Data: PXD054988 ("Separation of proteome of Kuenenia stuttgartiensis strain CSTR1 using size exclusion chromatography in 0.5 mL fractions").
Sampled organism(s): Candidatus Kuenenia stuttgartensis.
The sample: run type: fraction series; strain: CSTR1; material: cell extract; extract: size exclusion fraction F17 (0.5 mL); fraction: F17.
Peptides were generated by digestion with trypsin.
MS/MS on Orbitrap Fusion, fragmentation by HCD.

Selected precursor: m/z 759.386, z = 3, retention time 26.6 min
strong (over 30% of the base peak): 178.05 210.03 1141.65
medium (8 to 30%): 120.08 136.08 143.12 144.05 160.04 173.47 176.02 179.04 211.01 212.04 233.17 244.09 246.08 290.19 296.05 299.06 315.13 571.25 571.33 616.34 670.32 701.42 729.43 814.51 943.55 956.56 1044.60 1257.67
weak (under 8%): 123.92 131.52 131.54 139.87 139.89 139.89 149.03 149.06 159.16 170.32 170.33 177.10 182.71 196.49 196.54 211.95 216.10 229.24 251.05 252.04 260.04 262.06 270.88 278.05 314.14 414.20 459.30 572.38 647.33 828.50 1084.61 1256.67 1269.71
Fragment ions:
459.30	y4
572.38	y5 +I
701.42	y6 +E
814.51	y7 +L
943.55	y8 +E
1044.60	y9 +T
1141.65	y10 +P
571.33	y10++
1269.71	y12 +GA
244.09	b2 +NE
315.13	b3 +A
414.20	b4 +V
216.10	a2
136.08	immonium Y
Best hit: NEAVANGTSYGAPTELEIQLAK [99%]
Modified residues: none; Chemical formula: C98H158N26O36; Calculated mass: 2275.1332 Da; Cleavages seen: 11 of 21; Protein's organism: Kuenenia stuttgartiensis; Order not fixed by the main ion series: N1-E2, A5-Y10, G11-A12, Q19-K22